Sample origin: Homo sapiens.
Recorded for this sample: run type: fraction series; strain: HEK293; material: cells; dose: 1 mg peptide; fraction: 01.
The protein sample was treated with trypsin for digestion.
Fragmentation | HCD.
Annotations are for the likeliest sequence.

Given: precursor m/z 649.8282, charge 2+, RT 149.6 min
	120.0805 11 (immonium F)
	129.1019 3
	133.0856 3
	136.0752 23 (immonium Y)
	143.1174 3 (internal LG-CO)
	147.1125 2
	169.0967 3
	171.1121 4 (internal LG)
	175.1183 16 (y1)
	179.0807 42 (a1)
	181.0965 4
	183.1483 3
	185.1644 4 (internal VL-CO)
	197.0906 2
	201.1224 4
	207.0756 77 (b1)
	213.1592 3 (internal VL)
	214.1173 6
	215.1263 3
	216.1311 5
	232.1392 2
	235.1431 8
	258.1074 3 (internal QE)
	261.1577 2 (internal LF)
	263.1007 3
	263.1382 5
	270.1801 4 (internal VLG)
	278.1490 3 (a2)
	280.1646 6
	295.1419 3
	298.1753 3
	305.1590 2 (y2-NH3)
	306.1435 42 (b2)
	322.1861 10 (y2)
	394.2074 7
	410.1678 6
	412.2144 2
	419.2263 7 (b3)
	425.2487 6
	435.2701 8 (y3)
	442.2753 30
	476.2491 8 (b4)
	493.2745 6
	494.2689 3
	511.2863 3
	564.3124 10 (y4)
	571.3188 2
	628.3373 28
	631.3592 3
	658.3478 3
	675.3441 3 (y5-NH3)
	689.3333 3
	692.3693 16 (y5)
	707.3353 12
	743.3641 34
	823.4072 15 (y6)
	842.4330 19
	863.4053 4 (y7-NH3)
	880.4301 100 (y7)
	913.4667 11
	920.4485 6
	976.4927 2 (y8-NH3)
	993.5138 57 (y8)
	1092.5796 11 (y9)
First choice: [+43.0058]-YVLGMQELFR
Conf.: very high
Modified residues: carbamylation on the N-terminus | Formula: C59H91N15O16S | Monoisotopic mass: 1297.6489 Da | Error: -5.4 ppm | Matched intensity: 66% | Bond coverage: 9 of 9 | From protein: THO complex subunit 3 (THOC3, Q96J01) | Protein positions: 34-43 | Order not shown by the fragments: none